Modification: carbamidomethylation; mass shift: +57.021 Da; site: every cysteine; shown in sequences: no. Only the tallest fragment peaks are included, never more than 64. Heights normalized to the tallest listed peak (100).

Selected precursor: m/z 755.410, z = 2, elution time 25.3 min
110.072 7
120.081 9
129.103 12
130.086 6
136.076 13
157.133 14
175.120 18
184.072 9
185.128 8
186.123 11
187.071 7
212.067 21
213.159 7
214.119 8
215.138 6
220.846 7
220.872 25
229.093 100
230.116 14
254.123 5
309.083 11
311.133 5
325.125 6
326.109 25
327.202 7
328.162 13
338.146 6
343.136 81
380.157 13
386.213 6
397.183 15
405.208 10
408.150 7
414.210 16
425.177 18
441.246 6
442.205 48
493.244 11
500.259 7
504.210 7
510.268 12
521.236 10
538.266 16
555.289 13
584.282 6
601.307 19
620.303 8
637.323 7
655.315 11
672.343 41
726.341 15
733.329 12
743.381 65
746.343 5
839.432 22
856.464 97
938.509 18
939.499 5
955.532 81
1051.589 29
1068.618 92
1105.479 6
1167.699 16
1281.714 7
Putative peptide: NNNVLVLAATNRPN (0.99)
Chemical formula: C63H108N22O21
Matched intensity: 75%
Cleavages seen: 11 of 13
Precursor neutral mass: 1508.805 Da
Stretches of unproven order: P13-N14
Interpreted peaks:
mz,ion
157.13,internal-LA-28
185.13,internal-LA
186.12,internal-NV-28
212.07,b2-17
213.16,internal-VL
214.12,internal-NV
229.09,b2
230.12,y2
325.13,b3-18
326.11,b3-17
327.20,internal-NVL
328.16,internal-NNV
343.14,b3
386.21,y3
414.21,a4
425.18,b4-17
441.25,internal-NNVL
442.21,b4
500.26,y4
538.27,b5-17
555.29,b5
584.28,y5-17
601.31,y5
655.32,y6-17
672.34,y6
743.38,y7
839.43,y8-17
856.46,y8
938.51,y9-17
955.53,y9
1051.59,y10-17
1068.62,y10

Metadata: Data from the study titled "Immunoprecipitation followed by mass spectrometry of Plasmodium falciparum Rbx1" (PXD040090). The sample was obtained from Plasmodium falciparum 3D7. Peptides were produced with trypsin as the protease. Instrument used: Q Exactive HF. Fragmentation used: HCD.